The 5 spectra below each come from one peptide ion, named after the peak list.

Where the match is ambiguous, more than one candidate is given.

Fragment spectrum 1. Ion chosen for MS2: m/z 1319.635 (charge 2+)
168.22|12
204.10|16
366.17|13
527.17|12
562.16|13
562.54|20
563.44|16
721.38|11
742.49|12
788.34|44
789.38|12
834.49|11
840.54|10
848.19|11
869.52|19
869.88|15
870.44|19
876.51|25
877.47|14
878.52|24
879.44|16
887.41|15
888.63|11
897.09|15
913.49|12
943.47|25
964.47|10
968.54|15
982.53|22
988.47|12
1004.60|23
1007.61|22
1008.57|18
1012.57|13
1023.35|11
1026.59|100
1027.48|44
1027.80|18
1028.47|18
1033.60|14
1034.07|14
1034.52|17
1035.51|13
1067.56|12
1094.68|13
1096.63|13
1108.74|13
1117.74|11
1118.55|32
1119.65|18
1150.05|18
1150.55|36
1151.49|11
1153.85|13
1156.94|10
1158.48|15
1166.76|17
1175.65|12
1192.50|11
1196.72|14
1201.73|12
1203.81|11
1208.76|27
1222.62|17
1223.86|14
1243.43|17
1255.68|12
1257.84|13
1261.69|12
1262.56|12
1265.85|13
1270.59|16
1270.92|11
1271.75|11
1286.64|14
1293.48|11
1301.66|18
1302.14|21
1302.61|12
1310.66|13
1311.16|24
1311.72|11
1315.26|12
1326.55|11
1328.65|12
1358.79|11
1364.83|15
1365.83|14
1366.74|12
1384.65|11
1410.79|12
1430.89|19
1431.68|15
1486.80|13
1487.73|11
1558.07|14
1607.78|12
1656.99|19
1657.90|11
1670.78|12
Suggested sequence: IPEPGC(+57.02)TKVPEPGC(+57.02)TKVPEPGC(+57.02)TK (90%)
Calculated mass: 2637.2601 Da | Precursor neutral mass: 2637.255 Da
Fragment ions: {"562.54": "y(5)", "788.34": "y(7)", "789.38": "y(7) M+1", "887.41": "y(8)", "982.53": "b(9)", "1150.55": "y(21)^2", "1208.76": "b(11)", "1310.66": "prec-H2O^2", "1430.89": "y(13)", "1656.99": "y(15)", "1657.90": "y(15) M+1"}

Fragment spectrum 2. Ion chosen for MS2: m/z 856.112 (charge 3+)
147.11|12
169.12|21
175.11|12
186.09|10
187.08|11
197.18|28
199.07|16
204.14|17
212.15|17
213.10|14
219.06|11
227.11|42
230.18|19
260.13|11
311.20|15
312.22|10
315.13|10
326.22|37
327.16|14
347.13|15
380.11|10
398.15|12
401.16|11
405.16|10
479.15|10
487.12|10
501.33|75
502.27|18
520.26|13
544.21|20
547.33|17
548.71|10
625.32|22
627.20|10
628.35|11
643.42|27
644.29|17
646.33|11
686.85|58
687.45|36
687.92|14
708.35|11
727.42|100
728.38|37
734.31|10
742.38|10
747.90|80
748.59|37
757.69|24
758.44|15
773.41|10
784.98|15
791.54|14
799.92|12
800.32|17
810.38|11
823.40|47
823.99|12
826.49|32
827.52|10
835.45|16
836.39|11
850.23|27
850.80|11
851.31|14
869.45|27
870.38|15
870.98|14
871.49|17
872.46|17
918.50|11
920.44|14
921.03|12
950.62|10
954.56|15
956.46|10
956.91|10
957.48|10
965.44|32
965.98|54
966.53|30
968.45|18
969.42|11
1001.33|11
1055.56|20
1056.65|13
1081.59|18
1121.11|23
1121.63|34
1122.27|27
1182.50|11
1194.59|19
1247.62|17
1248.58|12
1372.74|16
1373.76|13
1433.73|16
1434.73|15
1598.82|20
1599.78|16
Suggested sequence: VPEPGC(+57.02)TKVPEPGYTKVPEPGSIK (99%)
Calculated mass: 2565.3149 Da | Precursor neutral mass: 2565.314 Da
Fragment ions: {"147.11": "y(1)", "169.12": "a(2)", "197.18": "b(2)", "260.13": "y(2)", "326.22": "b(3)", "347.13": "y(3)", "501.33": "y(5)", "502.27": "y(5) M+1", "646.33": "b(12)^2", "686.85": "y(13)^2", "727.42": "y(7)", "728.38": "y(7) M+1", "799.92": "y(15)^2", "823.40": "y(23)^3", "826.49": "y(8)", "827.52": "y(8) M+1", "869.45": "b(8)", "870.38": "b(8) M+1", "870.98": "b(16)^2", "920.44": "b(17)^2", "954.56": "y(9)", "968.45": "b(9)", "969.42": "b(9) M+1", "1055.56": "y(10)", "1056.65": "y(10) M+1", "1121.11": "y(21)^2", "1194.59": "b(11)", "1372.74": "y(13)", "1373.76": "y(13) M+1", "1598.82": "y(15)", "1599.78": "y(15) M+1"}

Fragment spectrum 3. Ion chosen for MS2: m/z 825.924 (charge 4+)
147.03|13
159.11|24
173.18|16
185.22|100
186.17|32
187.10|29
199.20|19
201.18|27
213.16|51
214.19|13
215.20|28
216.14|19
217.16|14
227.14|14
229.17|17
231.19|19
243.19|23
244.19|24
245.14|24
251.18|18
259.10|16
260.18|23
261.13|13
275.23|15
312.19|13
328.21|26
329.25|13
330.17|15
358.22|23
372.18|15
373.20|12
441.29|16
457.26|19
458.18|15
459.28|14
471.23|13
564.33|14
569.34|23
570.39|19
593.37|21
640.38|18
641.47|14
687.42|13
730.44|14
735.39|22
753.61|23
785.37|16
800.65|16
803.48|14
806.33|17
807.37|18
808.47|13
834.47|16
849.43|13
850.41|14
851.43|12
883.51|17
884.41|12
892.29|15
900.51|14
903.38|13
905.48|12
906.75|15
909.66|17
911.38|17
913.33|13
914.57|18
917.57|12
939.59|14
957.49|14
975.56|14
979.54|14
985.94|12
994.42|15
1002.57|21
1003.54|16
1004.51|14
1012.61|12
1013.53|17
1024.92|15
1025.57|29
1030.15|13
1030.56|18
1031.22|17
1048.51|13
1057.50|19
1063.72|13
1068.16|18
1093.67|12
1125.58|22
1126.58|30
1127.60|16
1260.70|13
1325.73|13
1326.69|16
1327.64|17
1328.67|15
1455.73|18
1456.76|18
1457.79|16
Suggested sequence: AGDKPHM(+15.99)QTYEVDLNKC(+57.02)GPMVLDALIKIK (95%)
Calculated mass: 3299.6716 Da | Precursor neutral mass: 3299.667 Da
Fragment ions: {"147.03": "y(1)", "244.19": "b(3)", "260.18": "y(2)", "372.18": "b(4)", "441.29": "b(8)^2 or a(5)", "687.42": "b(12)^2", "735.39": "b(7)-H2O", "800.65": "y(7)", "1002.57": "b(17)^2", "1012.61": "y(9)", "1031.22": "b(18)^2"}

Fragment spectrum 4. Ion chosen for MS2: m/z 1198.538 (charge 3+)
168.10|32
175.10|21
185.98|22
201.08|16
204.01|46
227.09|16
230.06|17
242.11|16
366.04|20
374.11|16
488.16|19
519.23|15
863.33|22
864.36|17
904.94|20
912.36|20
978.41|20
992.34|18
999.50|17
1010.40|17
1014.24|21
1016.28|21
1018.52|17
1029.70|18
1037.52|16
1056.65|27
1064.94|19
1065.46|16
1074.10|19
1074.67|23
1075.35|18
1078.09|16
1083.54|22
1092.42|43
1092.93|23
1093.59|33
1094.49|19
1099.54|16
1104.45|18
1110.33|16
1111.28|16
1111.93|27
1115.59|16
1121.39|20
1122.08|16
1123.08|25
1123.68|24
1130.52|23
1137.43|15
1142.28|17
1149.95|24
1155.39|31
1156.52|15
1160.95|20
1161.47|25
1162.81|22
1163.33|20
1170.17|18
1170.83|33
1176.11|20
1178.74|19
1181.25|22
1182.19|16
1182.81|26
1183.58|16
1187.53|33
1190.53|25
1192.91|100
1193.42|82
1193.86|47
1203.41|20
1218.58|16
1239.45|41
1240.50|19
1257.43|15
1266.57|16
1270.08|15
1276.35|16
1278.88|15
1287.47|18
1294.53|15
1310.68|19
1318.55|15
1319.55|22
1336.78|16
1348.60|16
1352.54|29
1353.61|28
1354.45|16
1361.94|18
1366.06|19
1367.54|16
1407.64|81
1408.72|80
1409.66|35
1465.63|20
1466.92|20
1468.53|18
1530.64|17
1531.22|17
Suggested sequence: NGSDC(+57.02)PDKFC(+57.02)LFQSETKNLLFNDNTEC(+57.02)LAR (90%)
Calculated mass: 3592.6021 Da | Precursor neutral mass: 3592.592 Da
Fragment ions: {"175.10": "y(1)", "242.11": "b(3)-NH3", "374.11": "b(4)", "519.23": "y(4)", "863.33": "y(7)", "904.94": "y(15)^2", "978.41": "y(8)", "1064.94": "b(18)^2", "1075.35": "y(9)-NH3", "1092.42": "y(9)", "1121.39": "b(19)^2", "1163.33": "b(10)-H2O", "1181.25": "b(10)", "1182.19": "b(10) M+1", "1192.91": "prec-H2O^3", "1239.45": "y(10)", "1240.50": "y(10) M+1", "1276.35": "b(11)-H2O", "1294.53": "b(11)", "1352.54": "y(11)", "1353.61": "y(11) M+1", "1366.06": "b(23)^2", "1465.63": "y(12)", "1530.64": "y(25)^2"}

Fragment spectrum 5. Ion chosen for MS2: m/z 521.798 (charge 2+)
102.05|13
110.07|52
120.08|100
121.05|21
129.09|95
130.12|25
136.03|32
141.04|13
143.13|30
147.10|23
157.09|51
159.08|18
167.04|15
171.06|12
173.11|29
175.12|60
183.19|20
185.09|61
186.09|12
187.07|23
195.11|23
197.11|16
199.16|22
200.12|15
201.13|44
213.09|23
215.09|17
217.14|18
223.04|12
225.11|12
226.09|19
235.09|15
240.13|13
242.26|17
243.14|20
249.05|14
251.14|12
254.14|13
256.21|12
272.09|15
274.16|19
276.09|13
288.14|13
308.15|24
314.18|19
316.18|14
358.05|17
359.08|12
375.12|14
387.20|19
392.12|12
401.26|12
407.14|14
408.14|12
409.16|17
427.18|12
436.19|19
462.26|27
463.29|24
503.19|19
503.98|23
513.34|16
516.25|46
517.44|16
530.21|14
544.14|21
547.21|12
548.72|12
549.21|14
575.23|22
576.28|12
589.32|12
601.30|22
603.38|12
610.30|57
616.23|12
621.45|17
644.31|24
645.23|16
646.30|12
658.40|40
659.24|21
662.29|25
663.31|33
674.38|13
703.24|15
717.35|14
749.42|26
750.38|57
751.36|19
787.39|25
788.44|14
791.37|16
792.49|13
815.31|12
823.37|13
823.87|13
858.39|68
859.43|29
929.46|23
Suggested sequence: LAAEQELIR (90%)
Calculated mass: 1041.5819 Da | Precursor neutral mass: 1041.581 Da
Fragment ions: {"157.09": "a(2) or y(1)-H2O", "167.04": "b(2)-H2O", "175.12": "y(1)", "185.09": "b(2)", "256.21": "b(3)", "288.14": "y(2)", "401.26": "y(3)", "530.21": "y(4)", "658.40": "y(5)", "659.24": "y(5) M+1", "787.39": "y(6)", "788.44": "y(6) M+1", "858.39": "y(7)", "859.43": "y(7) M+1", "929.46": "y(8)"}

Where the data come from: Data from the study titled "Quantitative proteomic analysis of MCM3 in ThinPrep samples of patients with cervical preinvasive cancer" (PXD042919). Sample organism: Homo sapiens. enzyme=trypsin. The fragment scans are low resolution (about ±0.5 m/z).